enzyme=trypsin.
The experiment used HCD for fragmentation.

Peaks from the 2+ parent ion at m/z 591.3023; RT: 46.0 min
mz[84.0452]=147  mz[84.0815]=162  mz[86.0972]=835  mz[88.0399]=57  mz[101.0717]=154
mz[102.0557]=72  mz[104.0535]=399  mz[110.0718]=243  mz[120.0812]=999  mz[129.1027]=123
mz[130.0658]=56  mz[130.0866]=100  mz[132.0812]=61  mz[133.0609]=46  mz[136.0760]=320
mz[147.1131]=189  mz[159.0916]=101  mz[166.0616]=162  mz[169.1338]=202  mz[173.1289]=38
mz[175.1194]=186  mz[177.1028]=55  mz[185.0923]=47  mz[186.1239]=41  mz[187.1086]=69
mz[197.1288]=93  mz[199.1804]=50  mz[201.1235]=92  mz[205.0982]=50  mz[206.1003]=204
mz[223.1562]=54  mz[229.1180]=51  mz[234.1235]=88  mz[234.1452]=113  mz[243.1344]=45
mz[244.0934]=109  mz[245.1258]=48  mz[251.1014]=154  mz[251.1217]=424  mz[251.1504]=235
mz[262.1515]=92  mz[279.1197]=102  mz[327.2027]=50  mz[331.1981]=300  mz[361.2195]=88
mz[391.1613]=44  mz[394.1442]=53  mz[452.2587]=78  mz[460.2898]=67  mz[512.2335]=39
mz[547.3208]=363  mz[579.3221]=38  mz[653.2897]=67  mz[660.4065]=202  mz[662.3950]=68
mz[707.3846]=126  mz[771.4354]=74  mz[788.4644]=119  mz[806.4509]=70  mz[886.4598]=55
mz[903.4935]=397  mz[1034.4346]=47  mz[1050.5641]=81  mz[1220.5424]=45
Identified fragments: 84.0452 -> Imm-Q-NH3; 86.0972 -> Imm-L/I; 88.0399 -> Imm-D; 101.0717 -> Imm-Q; 104.0535 -> Imm-M; 120.0812 -> Imm-F; 173.1289 -> int LS-CO; 175.1194 -> y1; 187.1086 -> int SV; 201.1235 -> int LS; 244.0934 -> int DQ; 245.1258 -> y2-NH3; 251.1217 -> a2; 262.1515 -> y2; 279.1197 -> b2; 361.2195 -> y3; 391.1613 -> int FDQ; 394.1442 -> b3; 460.2898 -> y4; 547.3208 -> y5; 660.4065 -> y6; 771.4354 -> y7-NH3; 788.4644 -> y7; 886.4598 -> y8-NH3; 903.4935 -> y8; 1050.5641 -> y9
What it could be:
1. MFDQLSVVSR - confident
Chemical formula: C51H84N14O16S
Calculated mass: 1180.5910 Da
Precursor mass error: -0.8 ppm
Matched intensity: 57%
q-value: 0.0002
Neutral mass: 1180.590 Da